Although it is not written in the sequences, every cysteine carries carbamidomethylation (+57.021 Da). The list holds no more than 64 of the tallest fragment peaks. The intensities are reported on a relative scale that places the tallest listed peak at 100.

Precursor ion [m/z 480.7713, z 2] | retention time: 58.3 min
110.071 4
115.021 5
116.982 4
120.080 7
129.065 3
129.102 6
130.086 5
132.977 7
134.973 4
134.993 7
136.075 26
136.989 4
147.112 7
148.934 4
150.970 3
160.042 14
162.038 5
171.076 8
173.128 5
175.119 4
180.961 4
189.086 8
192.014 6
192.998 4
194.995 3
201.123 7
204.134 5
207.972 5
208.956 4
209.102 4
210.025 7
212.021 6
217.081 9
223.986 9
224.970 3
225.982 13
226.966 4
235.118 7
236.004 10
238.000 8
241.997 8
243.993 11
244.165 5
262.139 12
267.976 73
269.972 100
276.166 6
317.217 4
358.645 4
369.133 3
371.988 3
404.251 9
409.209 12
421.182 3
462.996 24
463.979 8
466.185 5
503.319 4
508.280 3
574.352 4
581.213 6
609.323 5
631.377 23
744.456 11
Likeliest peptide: TDIGAVSLGK, 0.90
Theoretical neutral mass: 959.5288 Da | Matched intensity: 16% | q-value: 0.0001 | Protein: Uncharacterized RNA pseudouridine synthase Rv1711 (Rv1711, P9WHQ1) | Protein positions: 222-231 | Order taken from the database: T1-D2
Fragment ions:
110.071 4 ?
115.021 5 ?
116.982 4 ?
120.080 7 ?
129.065 3 ?
129.102 6 y1-H2O
130.086 5 y1-NH3
132.977 7 ?
134.973 4 ?
134.993 7 ?
136.075 26 ?
136.989 4 ?
147.112 7 y1
148.934 4 ?
150.970 3 ?
160.042 14 ?
162.038 5 ?
171.076 8 ?
173.128 5 ?
175.119 4 ?
180.961 4 ?
189.086 8 a2
192.014 6 ?
192.998 4 ?
194.995 3 ?
201.123 7 ?
204.134 5 y2
207.972 5 ?
208.956 4 ?
209.102 4 ?
210.025 7 ?
212.021 6 ?
217.081 9 b2
223.986 9 ?
224.970 3 ?
225.982 13 ?
226.966 4 ?
235.118 7 ?
236.004 10 ?
238.000 8 ?
241.997 8 ?
243.993 11 ?
244.165 5 ?
262.139 12 ?
267.976 73 ?
269.972 100 ?
276.166 6 ?
317.217 4 y3
358.645 4 ?
369.133 3 ?
371.988 3 ?
404.251 9 y4
409.209 12 ?
421.182 3 ?
462.996 24 ?
463.979 8 ?
466.185 5 ?
503.319 4 y5
508.280 3 ?
574.352 4 y6
581.213 6 ?
609.323 5 ?
631.377 23 y7
744.456 11 y8

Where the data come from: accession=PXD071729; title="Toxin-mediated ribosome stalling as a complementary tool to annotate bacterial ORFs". Sample organism: Mycobacterium tuberculosis H37Rv. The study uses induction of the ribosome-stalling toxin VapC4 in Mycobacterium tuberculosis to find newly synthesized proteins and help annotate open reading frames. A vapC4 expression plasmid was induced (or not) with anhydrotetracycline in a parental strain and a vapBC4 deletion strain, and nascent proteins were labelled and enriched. The sample was digested using trypsin. Data acquired on Orbitrap Eclipse.